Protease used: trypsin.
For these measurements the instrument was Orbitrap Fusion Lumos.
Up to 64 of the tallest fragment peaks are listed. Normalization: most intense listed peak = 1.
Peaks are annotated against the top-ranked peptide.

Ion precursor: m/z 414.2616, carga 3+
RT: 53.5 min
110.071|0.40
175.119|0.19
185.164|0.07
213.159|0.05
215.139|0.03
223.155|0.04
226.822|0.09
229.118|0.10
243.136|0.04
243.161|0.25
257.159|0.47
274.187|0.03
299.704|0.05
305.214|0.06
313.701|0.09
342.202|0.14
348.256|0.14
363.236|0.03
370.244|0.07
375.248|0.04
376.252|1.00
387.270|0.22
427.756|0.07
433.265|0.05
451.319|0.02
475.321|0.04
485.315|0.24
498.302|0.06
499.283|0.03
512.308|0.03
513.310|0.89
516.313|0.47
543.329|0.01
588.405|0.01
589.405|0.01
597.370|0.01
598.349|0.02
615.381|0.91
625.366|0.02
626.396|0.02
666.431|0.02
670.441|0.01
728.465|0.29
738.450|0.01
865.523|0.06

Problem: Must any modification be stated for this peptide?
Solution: Yes. On the peptide: a TMTpro tag on the N-terminus.

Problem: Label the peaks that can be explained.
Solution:
y1 +R 175.12
y2 +V 274.19
y3 +L 387.27
y4 +E 516.31
y5 +V 615.38
y6 +I 728.47
y7 +H 865.52
y7²⁺ 433.27
b1 +(tmtpro)-A 376.25
b2 +H 513.31
b2²⁺ 257.16
b3 +I 626.40
b3²⁺ 313.70
b4²⁺ +V 363.24
b5²⁺ +E 427.76
y3-NH3 370.24
y4-H2O 498.30
y4-NH3 499.28
y5-H2O 597.37
y5-NH3 598.35
a1 348.26
a2 485.32
IV-CO internal 185.16
IV internal 213.16
EL-CO internal 215.14
VE internal 229.12
EL internal 243.14
IVE internal 342.20
imm(H) 110.07
tag ion 305.21

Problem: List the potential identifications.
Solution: (tmtpro)-AHIVELVR
Est. probability: 99%

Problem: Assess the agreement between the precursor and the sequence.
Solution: That is an error of +0.5 ppm, since the calculated m/z is 414.2614.

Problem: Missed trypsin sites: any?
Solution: Zero.

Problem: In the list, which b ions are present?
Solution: b1, b2, b3, b4 and b5.